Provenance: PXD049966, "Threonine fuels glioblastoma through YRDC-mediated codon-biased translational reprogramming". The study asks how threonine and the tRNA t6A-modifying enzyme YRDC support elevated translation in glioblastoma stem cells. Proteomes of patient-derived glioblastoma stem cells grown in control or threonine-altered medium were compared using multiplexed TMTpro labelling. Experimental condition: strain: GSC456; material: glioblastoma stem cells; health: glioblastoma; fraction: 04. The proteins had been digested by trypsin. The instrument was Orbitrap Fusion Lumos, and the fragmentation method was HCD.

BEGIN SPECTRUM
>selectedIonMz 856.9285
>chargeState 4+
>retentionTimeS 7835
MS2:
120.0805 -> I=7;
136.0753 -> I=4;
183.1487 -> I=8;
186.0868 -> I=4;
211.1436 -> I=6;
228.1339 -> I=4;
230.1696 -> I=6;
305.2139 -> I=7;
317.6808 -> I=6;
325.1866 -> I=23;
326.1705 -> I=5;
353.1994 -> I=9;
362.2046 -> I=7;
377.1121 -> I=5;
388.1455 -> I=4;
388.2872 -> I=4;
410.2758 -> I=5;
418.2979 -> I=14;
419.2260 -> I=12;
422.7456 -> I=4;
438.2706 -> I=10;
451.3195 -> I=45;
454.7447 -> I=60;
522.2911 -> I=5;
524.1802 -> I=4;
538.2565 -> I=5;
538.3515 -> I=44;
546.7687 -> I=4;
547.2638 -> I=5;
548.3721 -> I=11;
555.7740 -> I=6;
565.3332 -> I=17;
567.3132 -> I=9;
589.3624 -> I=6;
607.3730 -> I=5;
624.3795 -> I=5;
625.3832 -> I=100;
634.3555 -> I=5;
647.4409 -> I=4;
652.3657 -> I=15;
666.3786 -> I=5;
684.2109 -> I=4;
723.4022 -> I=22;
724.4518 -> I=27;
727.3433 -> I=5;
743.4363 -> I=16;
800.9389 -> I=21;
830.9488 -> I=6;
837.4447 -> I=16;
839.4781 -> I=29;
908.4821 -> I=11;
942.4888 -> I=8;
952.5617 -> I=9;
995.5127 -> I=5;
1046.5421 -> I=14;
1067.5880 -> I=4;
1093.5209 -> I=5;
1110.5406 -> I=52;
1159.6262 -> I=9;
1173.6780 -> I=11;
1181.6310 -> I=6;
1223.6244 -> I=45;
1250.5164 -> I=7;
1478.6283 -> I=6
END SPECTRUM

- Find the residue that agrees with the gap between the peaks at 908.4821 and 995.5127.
  The distance between the peaks is 87.0306, which fits the residue mass of serine (S), 87.0320.

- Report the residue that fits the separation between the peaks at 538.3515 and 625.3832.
  The match is serine (S): gap 87.0317, residue mass 87.0320.

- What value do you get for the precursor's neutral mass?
  It comes to 3423.685 Da, via (m/z − 1.00728) × 4.

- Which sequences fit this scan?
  {"[+304.2071]-LM[+15.9949]SANASDLPLNIEC[+57.0215]FM[+15.9949]NDLDVSSK[+304.2071]": "99%"}

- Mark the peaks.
    625.3832 y3
  1110.5406 b8
  1223.6244 b9
  451.3195 y1
  538.3515 y2
  839.4781 y5
  724.4518 y4
  325.1866 int(PLN)
  723.4022 b4
  565.3332 b2
  837.4447 b5
  652.3657 b3
  1046.5421 b8-64
  418.2979 b1
  908.4821 b6
  438.2706 int(LPLN)
  567.3132 int(PLNIE)
  1159.6262 b9-64
  952.5617 y6
  183.1487 int(LP-28)
  305.2139 tag ion
  120.0805 imm(F)
  211.1436 int(LP)
  1181.6310 y8
  1093.5209 b8-17
  326.1705 int(DLP)
  377.1121 int(M[+15.9949]ND)
  727.3433 int(PLNIEC[+57.0215])
  607.3730 y3-18
  995.5127 b7
  634.3555 b3-18
  228.1339 int(LN)
  524.1802 int(FM[+15.9949]ND)
  1067.5880 y7
  388.1455 int(NASD)
  186.0868 int(AN)

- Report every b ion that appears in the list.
  b1, b2, b3, b4, b5, b6, b7, b8 and b9.

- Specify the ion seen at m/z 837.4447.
  m/z 837.4447 is assigned as b5, that is, the first 5 residues (LMSAN), charge 1+.

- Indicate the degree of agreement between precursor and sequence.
  -0.2 ppm, based on a calculated m/z of 856.9287.

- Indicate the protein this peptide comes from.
  Heat shock 70 kDa protein 4L (HSPA4L, O95757), residues 276 to 300.